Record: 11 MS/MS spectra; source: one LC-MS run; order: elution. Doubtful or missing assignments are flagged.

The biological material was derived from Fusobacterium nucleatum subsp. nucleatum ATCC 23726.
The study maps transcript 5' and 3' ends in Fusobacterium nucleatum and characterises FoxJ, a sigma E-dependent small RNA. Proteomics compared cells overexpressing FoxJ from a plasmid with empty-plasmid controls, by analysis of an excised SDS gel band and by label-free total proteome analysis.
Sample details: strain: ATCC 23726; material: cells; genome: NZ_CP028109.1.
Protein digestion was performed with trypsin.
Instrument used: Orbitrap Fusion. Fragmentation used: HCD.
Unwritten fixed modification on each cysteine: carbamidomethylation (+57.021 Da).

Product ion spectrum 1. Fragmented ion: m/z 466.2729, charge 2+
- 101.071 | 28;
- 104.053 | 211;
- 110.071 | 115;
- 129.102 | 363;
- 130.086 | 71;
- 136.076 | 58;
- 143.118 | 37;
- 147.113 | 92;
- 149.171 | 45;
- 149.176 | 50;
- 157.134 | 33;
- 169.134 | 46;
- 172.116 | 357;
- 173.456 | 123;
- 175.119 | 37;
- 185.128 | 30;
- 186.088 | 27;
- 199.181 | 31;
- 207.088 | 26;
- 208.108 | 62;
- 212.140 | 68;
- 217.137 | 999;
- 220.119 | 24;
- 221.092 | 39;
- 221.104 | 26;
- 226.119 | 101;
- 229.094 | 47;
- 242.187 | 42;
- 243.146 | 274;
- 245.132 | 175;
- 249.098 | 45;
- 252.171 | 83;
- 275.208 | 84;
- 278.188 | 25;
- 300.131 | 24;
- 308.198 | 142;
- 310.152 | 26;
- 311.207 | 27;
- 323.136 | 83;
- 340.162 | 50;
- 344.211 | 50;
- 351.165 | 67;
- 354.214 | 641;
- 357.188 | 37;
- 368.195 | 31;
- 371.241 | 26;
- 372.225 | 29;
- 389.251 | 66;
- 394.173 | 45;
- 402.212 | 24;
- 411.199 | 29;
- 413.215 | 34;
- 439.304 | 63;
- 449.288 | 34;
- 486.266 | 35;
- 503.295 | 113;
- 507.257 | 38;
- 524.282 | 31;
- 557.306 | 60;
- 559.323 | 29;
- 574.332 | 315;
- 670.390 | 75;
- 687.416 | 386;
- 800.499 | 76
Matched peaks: [(104.053, "imm. M"), (129.102, "y1-H2O"), (130.086, "y1-NH3"), (147.113, "y1"), (157.134, "internal-IA-CO"), (185.128, "internal-IA"), (186.088, "internal-AN"), (217.137, "a2"), (229.094, "internal-NN"), (243.146, "internal-NK"), (245.132, "b2"), (275.208, "y2"), (300.131, "internal-ANN"), (344.211, "y6++"), (357.188, "internal-NNK"), (371.241, "y3-H2O"), (372.225, "y3-NH3"), (389.251, "y3"), (413.215, "internal-IANN"), (486.266, "y4-NH3"), (503.295, "y4"), (557.306, "y5-NH3"), (574.332, "y5"), (670.390, "y6-NH3"), (687.416, "y6"), (800.499, "y7")]
Putative peptide: MIIANNKK (secure)

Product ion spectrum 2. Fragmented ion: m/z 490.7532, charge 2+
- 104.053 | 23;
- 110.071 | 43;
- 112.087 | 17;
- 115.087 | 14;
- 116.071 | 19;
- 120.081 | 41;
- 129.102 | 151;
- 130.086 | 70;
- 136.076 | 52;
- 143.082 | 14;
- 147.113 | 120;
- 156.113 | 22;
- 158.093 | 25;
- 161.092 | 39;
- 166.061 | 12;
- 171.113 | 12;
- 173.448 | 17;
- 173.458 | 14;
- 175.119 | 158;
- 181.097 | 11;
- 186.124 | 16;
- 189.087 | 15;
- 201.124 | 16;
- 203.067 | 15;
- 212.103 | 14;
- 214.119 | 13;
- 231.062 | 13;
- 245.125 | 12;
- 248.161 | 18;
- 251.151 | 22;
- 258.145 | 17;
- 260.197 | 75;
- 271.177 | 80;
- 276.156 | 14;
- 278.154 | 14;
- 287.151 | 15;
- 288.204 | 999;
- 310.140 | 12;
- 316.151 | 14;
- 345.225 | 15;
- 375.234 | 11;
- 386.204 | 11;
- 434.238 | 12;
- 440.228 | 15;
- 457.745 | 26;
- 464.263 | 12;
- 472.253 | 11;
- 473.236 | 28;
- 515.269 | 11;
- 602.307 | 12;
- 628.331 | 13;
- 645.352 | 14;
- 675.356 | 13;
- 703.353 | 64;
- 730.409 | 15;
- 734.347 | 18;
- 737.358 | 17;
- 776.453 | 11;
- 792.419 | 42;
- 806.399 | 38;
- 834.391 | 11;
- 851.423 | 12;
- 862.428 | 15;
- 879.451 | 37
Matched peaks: [(104.053, "imm. M"), (112.087, "imm. R-NH3"), (120.081, "imm. F"), (129.102, "y1-H2O"), (130.086, "y1-NH3"), (147.113, "y1"), (161.092, "a2"), (189.087, "b2"), (245.125, "y4++"), (278.154, "y2"), (440.228, "y7++"), (645.352, "y5"), (675.356, "a6"), (703.353, "b6"), (792.419, "y6"), (806.399, "a7"), (834.391, "b7"), (862.428, "y7-NH3"), (879.451, "y7")]
Putative peptide: TSFRPNMK (secure)

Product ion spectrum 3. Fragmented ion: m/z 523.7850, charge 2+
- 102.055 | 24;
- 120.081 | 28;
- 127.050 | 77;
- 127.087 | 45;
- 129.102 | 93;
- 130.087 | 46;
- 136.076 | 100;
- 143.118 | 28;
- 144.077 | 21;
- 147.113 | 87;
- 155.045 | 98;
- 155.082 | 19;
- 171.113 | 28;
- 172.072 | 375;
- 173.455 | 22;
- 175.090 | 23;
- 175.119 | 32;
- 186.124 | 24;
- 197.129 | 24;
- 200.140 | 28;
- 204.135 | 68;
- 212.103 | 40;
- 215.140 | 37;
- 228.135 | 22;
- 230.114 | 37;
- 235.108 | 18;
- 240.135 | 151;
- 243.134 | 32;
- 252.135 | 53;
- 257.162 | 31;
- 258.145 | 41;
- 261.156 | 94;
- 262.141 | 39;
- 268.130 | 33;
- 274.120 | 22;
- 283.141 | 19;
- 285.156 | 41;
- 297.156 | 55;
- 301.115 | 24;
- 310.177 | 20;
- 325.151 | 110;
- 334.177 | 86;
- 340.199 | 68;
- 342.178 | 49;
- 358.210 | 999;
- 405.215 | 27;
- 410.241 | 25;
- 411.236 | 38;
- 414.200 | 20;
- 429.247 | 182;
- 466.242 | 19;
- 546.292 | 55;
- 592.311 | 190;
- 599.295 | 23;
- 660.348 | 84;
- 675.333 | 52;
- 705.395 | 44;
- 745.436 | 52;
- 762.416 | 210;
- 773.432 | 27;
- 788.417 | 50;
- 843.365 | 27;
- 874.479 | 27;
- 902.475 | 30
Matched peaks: [(127.087, "internal-PG-CO"), (129.102, "y1-H2O"), (130.087, "y1-NH3"), (136.076, "imm. Y"), (143.118, "internal-IG-CO"), (144.077, "a2"), (147.113, "y1"), (155.045, "b2-NH3"), (155.082, "internal-PG"), (171.113, "internal-IG"), (172.072, "b2"), (186.124, "y2-H2O"), (200.140, "internal-NI-CO"), (204.135, "y2"), (212.103, "internal-PGG"), (228.135, "internal-NI"), (235.108, "internal-YA"), (257.162, "a3"), (261.156, "y3"), (268.130, "b3-NH3"), (283.141, "internal-APGG"), (285.156, "b3"), (325.151, "b4-NH3"), (334.177, "internal-GIY"), (340.199, "y4-H2O"), (342.178, "b4"), (358.210, "y4"), (405.215, "internal-GIYA"), (429.247, "y5"), (592.311, "y6"), (705.395, "y7"), (762.416, "y8")]
Putative peptide: GNIGIYAPGGK (secure)
Another precursor seems to contribute: GSILEGNIDK/2 at m/z 523.28, with b3 258.145, y2 262.141, y5 546.292, y6 675.333, y7 788.417

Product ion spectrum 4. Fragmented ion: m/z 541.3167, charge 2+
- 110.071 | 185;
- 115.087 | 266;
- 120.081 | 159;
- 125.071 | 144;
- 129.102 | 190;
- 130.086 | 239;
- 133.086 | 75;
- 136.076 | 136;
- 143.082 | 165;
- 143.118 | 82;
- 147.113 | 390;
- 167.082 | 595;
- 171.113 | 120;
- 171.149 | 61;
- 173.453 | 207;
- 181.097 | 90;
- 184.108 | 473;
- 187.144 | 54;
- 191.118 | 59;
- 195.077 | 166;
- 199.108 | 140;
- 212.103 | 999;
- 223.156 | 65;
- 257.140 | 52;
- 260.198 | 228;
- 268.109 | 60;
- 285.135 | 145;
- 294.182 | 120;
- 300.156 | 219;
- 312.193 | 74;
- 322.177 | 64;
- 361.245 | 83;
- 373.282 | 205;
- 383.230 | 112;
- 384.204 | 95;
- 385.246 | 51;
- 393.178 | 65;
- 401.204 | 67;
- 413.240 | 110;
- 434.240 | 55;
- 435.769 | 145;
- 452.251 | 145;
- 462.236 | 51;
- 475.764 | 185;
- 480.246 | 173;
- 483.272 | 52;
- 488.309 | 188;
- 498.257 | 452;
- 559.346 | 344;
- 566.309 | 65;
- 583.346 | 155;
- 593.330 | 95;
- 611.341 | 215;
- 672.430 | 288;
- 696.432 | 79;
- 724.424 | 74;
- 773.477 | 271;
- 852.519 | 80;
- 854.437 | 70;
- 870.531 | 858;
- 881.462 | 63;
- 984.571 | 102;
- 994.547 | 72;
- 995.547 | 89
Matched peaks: [(129.102, "y1-H2O"), (130.086, "y1-NH3"), (147.113, "y1"), (171.113, "internal-PT-CO"), (181.097, "internal-PT-H2O"), (184.108, "a2"), (195.077, "b2-NH3"), (199.108, "internal-PT"), (212.103, "b2"), (260.198, "y2"), (294.182, "internal-PTL-H2O"), (300.156, "internal-LAD"), (312.193, "internal-PTL"), (373.282, "y3"), (383.230, "internal-PTLA"), (393.178, "b4-NH3"), (401.204, "internal-TLAD"), (413.240, "internal-LADL"), (435.769, "y8++"), (488.309, "y4"), (498.257, "internal-PTLAD"), (559.346, "y5"), (611.341, "internal-PTLADL"), (672.430, "y6"), (773.477, "y7"), (852.519, "y8-H2O"), (870.531, "y8"), (984.571, "y9")]
Putative peptide: PNPTLADLLK (probable)

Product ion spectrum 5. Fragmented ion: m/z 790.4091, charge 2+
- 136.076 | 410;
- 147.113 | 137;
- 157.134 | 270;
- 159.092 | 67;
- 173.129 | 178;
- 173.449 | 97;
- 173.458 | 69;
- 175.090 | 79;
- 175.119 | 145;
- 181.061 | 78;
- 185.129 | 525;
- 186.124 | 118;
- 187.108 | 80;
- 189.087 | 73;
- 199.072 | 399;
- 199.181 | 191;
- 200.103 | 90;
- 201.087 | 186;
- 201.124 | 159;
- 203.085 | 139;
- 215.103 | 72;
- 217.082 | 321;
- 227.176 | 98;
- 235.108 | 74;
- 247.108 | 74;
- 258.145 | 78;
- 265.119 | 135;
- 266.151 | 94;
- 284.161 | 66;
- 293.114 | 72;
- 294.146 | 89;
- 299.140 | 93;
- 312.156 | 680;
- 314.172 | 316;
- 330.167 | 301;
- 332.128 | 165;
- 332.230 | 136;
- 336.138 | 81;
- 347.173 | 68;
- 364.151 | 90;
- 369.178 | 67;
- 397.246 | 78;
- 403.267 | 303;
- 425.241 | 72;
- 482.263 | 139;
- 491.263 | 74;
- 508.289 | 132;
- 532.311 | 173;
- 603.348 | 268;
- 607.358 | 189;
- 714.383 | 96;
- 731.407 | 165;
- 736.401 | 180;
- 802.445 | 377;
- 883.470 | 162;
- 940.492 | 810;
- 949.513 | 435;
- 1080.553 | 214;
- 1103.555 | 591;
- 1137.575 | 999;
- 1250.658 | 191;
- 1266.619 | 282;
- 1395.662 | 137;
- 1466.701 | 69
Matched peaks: [(147.113, "y1"), (173.129, "internal-SL-CO"), (186.124, "internal-GK"), (189.087, "a2"), (199.072, "b2-H2O"), (199.181, "internal-LI-CO"), (200.103, "internal-AQ"), (201.087, "internal-AE"), (201.124, "internal-SL"), (217.082, "b2"), (227.176, "internal-LI"), (312.156, "b3-H2O"), (330.167, "b3"), (332.230, "y3"), (336.138, "internal-GMF"), (347.173, "internal-FAQ"), (403.267, "y4"), (425.241, "b4-H2O"), (482.263, "b5-H2O"), (532.311, "y5"), (603.348, "y6"), (714.383, "y7-NH3"), (731.407, "y7"), (802.445, "y8"), (949.513, "y9"), (1080.553, "y10"), (1137.575, "y11"), (1250.658, "y12")]
Putative peptide: ESLIGMFAQAEAGKK (secure)

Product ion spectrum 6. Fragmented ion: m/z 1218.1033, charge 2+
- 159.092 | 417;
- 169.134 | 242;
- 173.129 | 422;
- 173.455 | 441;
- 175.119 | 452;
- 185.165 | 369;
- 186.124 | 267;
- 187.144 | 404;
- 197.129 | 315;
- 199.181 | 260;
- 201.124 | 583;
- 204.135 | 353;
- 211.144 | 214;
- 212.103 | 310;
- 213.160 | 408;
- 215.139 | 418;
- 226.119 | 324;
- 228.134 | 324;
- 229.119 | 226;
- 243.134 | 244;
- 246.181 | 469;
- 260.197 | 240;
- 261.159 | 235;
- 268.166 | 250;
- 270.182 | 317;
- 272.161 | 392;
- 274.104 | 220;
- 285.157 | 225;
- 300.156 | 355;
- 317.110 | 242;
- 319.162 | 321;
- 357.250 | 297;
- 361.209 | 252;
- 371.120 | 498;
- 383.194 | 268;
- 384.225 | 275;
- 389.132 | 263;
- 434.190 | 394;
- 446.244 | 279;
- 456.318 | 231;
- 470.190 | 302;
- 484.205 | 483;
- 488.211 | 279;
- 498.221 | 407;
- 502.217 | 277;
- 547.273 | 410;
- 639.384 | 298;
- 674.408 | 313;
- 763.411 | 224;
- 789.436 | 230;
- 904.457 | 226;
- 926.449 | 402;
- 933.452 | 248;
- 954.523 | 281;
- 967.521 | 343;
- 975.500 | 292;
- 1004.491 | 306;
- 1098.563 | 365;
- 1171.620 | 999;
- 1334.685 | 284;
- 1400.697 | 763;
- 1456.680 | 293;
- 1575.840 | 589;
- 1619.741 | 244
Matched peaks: [(246.181, "y2"), (361.209, "y3"), (470.190, "b5-H2O"), (674.408, "y6"), (789.436, "y7"), (904.457, "y8"), (975.500, "y9"), (1171.620, "y11"), (1334.685, "y12")]
Putative peptide: VDGDTIMLQQYPVADDSLIDVK (probable)

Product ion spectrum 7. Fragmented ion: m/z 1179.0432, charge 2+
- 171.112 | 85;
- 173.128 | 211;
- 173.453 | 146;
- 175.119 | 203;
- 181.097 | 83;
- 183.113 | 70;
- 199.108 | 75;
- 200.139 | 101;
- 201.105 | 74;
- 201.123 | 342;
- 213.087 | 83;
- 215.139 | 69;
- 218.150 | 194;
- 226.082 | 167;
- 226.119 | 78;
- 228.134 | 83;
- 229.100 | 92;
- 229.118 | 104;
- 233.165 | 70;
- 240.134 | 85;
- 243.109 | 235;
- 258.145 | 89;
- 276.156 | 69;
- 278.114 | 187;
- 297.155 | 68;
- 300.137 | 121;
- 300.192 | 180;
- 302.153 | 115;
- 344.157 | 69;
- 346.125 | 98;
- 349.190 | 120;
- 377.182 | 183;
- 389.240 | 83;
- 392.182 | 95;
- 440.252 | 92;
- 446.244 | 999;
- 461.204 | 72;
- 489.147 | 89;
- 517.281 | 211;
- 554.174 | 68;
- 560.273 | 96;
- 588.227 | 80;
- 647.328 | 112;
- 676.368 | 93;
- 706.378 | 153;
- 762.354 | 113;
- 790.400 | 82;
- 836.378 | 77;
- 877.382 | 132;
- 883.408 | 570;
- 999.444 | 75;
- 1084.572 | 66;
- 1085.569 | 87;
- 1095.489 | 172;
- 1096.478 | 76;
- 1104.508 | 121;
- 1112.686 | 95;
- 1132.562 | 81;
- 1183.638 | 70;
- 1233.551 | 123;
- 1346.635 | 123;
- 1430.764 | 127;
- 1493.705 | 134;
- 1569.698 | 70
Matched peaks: [(226.082, "b2-NH3"), (243.109, "b2"), (258.145, "y2-H2O"), (276.156, "y2"), (344.157, "b3"), (389.240, "y3"), (588.227, "b5"), (647.328, "y5"), (762.354, "y6"), (877.382, "y7"), (1104.508, "y9"), (1233.551, "y10"), (1346.635, "y11"), (1493.705, "y12")]
Putative peptide: NQTEDLYFIENIDDEEIEK (secure)

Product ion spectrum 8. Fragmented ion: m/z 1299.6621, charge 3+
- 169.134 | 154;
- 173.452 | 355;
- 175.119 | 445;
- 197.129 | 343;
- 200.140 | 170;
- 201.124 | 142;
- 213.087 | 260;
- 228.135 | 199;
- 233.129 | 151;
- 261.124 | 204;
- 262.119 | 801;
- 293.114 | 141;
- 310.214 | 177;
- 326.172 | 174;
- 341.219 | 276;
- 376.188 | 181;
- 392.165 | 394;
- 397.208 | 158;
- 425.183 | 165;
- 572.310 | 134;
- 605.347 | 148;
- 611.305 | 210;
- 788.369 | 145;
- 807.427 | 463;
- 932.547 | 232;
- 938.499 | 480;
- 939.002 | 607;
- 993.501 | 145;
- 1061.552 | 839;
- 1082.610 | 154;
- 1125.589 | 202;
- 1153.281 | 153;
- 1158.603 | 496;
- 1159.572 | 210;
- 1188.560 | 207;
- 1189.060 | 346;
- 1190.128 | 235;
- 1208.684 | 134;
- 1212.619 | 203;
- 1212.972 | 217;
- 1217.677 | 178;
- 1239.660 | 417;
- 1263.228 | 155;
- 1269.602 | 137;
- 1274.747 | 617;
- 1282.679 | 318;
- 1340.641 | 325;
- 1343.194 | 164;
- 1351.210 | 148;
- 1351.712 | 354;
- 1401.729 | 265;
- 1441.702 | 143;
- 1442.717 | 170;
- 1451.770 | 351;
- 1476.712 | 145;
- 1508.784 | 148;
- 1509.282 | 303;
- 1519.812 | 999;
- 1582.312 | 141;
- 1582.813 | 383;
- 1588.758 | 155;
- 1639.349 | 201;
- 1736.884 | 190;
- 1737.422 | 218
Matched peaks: [(175.119, "y1"), (228.135, "internal-GGL"), (262.119, "b2"), (310.214, "internal-PVI"), (376.188, "internal-IFD"), (425.183, "b3"), (572.310, "internal-PVIFD"), (1061.552, "y20++"), (1125.589, "y21++"), (1208.684, "y9"), (1282.679, "y24++"), (1351.210, "y25++"), (1351.712, "y25++ M+1"), (1401.729, "y26++"), (1508.784, "y28++"), (1509.282, "y28++ M+1"), (1582.312, "y29++"), (1582.813, "y29++ M+1")]
Putative peptide: FNYPVIFDVTHSVQKPGGLGTATSGDREYVYPLLR (probable)

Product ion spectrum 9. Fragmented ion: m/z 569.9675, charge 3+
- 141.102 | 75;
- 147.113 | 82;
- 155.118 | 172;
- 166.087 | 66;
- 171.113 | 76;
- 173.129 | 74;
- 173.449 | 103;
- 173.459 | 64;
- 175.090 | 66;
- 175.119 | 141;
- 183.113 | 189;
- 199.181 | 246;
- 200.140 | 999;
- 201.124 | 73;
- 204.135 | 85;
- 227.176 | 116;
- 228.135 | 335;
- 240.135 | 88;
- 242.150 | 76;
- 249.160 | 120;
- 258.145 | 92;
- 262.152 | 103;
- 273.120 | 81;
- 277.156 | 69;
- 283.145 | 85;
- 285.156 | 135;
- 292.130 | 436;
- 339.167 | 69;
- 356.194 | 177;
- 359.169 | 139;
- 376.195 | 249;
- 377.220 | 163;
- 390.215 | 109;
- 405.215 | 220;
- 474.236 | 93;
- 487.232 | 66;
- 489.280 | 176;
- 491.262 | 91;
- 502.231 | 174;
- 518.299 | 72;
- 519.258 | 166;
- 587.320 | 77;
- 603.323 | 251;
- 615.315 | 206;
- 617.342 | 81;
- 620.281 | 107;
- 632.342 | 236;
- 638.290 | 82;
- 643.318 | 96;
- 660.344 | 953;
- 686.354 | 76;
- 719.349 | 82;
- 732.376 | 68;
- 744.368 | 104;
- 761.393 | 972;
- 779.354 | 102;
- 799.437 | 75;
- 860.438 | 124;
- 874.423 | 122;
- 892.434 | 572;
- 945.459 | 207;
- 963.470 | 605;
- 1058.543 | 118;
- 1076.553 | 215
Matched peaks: [(171.113, "internal-IG"), (175.119, "y1"), (199.181, "internal-II-CO"), (200.140, "a2"), (227.176, "internal-II"), (228.135, "b2"), (242.150, "internal-IGA"), (249.160, "internal-YI-CO"), (262.152, "y2"), (273.120, "internal-TGN"), (277.156, "internal-YI"), (285.156, "b3"), (292.130, "internal-GAY"), (339.167, "b4-NH3"), (356.194, "b4"), (359.169, "y3-NH3"), (376.195, "y3"), (405.215, "internal-IGAY"), (489.280, "y4"), (491.262, "a5"), (502.231, "b5-NH3"), (519.258, "b5"), (603.323, "y5"), (615.315, "b6-NH3"), (632.342, "b6"), (643.318, "y6-NH3"), (660.344, "y6"), (732.376, "y14-NH3++"), (744.368, "y7-NH3"), (761.393, "y7"), (799.437, "b8-NH3"), (874.423, "y8-H2O"), (892.434, "y8"), (945.459, "y9-H2O"), (963.470, "y9"), (1058.543, "y10-H2O"), (1076.553, "y10")]
Putative peptide: NIGAYIIAMTGNINSR (secure)

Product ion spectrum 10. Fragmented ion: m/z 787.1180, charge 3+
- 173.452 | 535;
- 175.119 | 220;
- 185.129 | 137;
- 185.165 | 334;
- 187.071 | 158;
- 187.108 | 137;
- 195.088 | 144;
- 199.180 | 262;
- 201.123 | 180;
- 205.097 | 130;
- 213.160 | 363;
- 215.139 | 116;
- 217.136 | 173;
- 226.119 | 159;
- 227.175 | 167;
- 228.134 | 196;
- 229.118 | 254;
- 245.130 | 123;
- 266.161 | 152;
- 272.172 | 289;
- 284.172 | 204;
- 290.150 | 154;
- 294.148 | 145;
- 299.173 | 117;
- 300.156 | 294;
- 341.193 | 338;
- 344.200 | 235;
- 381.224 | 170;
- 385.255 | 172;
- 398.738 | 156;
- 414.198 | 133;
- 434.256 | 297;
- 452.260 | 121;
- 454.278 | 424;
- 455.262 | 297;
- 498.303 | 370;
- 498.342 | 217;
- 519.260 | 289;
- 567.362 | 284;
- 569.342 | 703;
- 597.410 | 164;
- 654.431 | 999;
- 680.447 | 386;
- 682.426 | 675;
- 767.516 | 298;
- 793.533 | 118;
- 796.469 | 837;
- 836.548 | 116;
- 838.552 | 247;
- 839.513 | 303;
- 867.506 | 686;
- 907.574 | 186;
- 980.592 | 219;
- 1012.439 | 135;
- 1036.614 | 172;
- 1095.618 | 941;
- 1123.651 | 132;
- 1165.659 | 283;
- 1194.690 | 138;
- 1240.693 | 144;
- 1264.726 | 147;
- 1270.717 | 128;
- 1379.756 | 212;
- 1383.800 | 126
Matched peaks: [(175.119, "y1"), (199.180, "a2"), (227.175, "b2"), (836.548, "y7"), (1123.651, "y20++")]
Putative peptide: IIDALNALDVEENILILGHKR (uncertain)

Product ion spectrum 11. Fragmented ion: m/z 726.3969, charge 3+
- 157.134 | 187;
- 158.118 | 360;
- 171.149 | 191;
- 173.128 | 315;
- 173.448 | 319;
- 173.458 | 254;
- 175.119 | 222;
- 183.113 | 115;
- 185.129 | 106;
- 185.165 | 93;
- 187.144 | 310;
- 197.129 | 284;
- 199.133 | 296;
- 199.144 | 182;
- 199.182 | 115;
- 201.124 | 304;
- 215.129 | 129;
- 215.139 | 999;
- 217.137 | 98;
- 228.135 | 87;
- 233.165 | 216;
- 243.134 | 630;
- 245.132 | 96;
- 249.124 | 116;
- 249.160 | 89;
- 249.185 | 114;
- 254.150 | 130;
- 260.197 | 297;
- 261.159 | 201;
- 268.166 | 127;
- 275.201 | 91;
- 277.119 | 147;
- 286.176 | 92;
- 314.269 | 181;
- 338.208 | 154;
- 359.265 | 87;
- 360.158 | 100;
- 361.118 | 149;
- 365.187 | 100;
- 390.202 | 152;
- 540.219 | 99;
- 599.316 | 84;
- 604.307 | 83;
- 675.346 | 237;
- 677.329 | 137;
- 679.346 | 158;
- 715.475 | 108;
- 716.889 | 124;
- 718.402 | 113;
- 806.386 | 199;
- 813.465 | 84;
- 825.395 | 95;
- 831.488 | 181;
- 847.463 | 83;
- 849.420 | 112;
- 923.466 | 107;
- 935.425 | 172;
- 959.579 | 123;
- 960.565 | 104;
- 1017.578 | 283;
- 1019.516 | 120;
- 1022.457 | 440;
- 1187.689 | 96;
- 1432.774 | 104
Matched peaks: [(215.139, "a2"), (243.134, "b2"), (260.197, "y2"), (286.176, "y5-H2O++"), (338.208, "b3-H2O"), (359.265, "y3"), (361.118, "internal-MND"), (390.202, "internal-LEF"), (716.889, "y12++"), (718.402, "y6"), (813.465, "y7-H2O"), (831.488, "y7"), (959.579, "y8"), (1187.689, "y10"), (1432.774, "y12")]
Putative peptide: EILEFLMNDLKLETEVLK (probable)